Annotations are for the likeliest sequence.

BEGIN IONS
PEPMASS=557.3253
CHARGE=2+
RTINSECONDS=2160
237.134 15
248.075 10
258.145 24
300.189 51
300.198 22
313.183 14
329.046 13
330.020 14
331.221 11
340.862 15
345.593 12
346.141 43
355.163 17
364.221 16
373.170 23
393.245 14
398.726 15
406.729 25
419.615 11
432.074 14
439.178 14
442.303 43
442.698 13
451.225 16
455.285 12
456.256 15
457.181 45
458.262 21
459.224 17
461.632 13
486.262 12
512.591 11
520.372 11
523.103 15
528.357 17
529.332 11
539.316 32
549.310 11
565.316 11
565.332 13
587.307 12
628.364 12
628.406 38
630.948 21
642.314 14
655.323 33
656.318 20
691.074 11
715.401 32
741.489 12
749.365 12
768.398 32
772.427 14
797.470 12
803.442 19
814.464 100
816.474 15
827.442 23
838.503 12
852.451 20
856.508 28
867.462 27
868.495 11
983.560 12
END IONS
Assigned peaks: 814.464 [b8]; 300.189 [y3]; 442.303 [internal LTKV]; 628.406 [y6]; 715.401 [b7]; 856.508 [y8]; 258.145 [b3]; 373.170 [b4]; 458.262 [a5]; 355.163 [b4-H2O]; 456.256 [b9(2+)]; 398.726 [b8-H2O(2+)]; 486.262 [b5]; 587.307 [b6]; 838.503 [y8-H2O]; 741.489 [y7]
Sequences that fit: {"SGIDLTKVPAI": 0.90}
Mods: none | Chemical formula: C50H88N12O16 | Precursor mass error: -7.2 ppm | Source protein: WASH complex subunit 3 (Washc3, Q9CR27) | Position in protein: 11-21 | Organism: Mus musculus | Order taken from the database: S1-I3, A10-I11

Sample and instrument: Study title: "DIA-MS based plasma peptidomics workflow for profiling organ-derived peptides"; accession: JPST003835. Source organism: Mus musculus. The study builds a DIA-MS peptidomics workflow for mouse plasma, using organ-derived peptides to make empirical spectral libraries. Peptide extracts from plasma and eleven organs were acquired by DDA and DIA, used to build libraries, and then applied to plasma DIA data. Enzyme: none (no digestion step). Spectra were acquired on timsTOF HT.